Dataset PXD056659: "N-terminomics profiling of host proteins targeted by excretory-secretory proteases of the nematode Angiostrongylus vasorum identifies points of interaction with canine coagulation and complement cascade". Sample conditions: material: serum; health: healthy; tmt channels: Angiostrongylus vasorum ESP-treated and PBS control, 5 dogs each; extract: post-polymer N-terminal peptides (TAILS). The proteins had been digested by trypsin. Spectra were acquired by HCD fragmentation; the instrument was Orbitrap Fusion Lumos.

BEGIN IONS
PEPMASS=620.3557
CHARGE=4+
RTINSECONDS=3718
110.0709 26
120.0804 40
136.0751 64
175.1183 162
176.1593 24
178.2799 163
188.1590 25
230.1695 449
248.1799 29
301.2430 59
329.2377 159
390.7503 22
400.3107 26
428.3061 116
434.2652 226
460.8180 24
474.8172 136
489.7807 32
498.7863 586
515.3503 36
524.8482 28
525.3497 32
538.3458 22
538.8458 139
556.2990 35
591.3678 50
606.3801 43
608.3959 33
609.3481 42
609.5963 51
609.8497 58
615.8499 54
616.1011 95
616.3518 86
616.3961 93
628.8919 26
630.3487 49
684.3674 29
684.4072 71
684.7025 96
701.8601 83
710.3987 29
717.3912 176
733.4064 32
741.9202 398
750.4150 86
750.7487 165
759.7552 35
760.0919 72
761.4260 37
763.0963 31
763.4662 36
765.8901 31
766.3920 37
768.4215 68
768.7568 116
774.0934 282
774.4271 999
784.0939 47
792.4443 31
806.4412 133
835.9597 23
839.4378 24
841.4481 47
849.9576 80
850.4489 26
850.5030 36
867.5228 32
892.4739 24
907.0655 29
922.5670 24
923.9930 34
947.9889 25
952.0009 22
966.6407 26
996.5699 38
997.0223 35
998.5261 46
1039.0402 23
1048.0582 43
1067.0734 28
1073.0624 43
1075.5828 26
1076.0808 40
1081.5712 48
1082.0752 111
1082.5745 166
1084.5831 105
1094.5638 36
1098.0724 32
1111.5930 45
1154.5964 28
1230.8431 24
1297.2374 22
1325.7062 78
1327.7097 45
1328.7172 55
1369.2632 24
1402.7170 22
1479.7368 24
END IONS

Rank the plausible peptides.
[TMT6plex]-VVYK[TMT6plex]QYQDESFTK[TMT6plex]R - high, 99%

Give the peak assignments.
498.7863 (y6++), 230.1695 (tag ion), 741.9202 (b8++), 434.2652 (y5++), 717.3912 (y13+++), 175.1183 (y1), 329.2377 (b1), 538.8458 (b5++), 474.8172 (b4++), 806.4412 (b9++), 428.3061 (b2), 616.1011 (parent-NH3++++), 616.3961 (y3-NH3), 616.3518 (parent-NH3++++ isotope), 701.8601 (y9++), 849.9576 (b10++), 684.4072 (b7++), 136.0751 (immonium Y), 301.2430 (a1), 615.8499 (parent-H2O++++), 591.3678 (b3), 841.4481 (b10-NH3++), 1111.5930 (y7), 606.3801 (internal-FTK[TMT6plex]), 1076.0808 (y13++ isotope), 120.0804 (immonium F), 996.5699 (y6), 766.3920 (y10++ isotope), 1094.5638 (y7-NH3), 850.5030 (y5-NH3), 763.4662 (y4-NH3), 515.3503 (y2-NH3), 556.2990 (y7++), 733.4064 (b8-NH3++), 489.7807 (y6-H2O++), 867.5228 (y5), 765.8901 (y10++), 684.3674 (y12+++), 1067.0734 (y13-NH3++), 400.3107 (a2), 1075.5828 (y13++), 1402.7170 (y9), 390.7503 (y4++)

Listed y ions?
y1, y4, y5, y6, y7, y9, y10, y12 and y13.

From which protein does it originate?
Coagulation factor V (F5, A0A8C0PAQ0, Canis lupus), residues 394 to 407; it is shared, with other genes numbering 1.

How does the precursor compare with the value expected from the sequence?
The m/z calculates to 620.3545, so the error is +2.0 ppm.